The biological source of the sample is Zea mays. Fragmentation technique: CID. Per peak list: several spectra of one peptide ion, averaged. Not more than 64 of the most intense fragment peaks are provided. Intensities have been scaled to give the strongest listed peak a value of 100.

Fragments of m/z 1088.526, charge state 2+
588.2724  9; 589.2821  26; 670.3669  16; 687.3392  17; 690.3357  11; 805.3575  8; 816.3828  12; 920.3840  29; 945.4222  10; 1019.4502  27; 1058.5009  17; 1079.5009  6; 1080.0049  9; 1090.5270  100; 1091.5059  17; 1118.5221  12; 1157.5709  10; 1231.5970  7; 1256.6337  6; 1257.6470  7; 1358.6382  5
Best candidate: ISQQMVEELVVDDTPETSR, high, 99%
Molecular formula: C90H150N24O36S; Calculated mass: 2175.0365 Da; Intensity explained: 62%; Bond coverage: 10 of 18; Order not fixed by the main ion series: I1-M5, P15-R19
Annotated peaks: 588.2724: b5; 589.2821: y5; 687.3392: b6; 690.3357: y6; 805.3575: y7; 816.3828: b7; 920.3840: y8; 945.4222: b8; 1019.4502: y9; 1058.5009: b9; 1079.5009: parent-18(2+); 1080.0049: parent-17(2+); 1118.5221: y10; 1157.5709: b10; 1231.5970: y11; 1256.6337: b11; 1257.6470: b11 iso1